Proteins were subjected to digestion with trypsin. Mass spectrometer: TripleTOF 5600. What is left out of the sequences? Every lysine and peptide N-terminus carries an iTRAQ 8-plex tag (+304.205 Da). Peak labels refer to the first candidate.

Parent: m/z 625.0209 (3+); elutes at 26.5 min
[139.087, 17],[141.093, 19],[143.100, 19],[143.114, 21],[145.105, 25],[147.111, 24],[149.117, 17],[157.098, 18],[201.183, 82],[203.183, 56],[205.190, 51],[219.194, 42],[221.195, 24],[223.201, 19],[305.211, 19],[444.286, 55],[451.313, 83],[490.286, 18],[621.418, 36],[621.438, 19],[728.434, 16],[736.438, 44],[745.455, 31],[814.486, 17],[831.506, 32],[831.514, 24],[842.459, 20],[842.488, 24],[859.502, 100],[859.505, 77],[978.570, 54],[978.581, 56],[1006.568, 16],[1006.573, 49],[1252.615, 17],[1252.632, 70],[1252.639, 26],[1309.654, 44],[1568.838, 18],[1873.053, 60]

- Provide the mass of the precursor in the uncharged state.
  Multiplying (m/z − 1.00728) by 3 gives a neutral mass of 1872.041 Da.

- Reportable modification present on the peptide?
  No, there is none to report.

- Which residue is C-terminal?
  Lysine (K).

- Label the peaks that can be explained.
  451.31 = y1+; 859.51 = b5+; 1873.05 = precursor+; 978.57 = a6+; 1006.57 = b6+; 1309.65 = b9+; 736.44 = y4+; 621.42 = y3+; 831.51 = a5+; 745.46 = b4+; 1252.64 = b8+; 842.49 = b5-NH3+; 305.21 = intact tag; 728.43 = b4-NH3+

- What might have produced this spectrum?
  RIGNNFMDGLK
Chance of being right: 0.99
Could also be: nothing close

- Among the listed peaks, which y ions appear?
  y1, y3 and y4.

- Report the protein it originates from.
  Calponin (CNN1, A0ABI7ZW27), residues 68 to 78.

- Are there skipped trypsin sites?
  1 in total, after R1.

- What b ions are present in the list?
  b4, b5, b6, b8 and b9.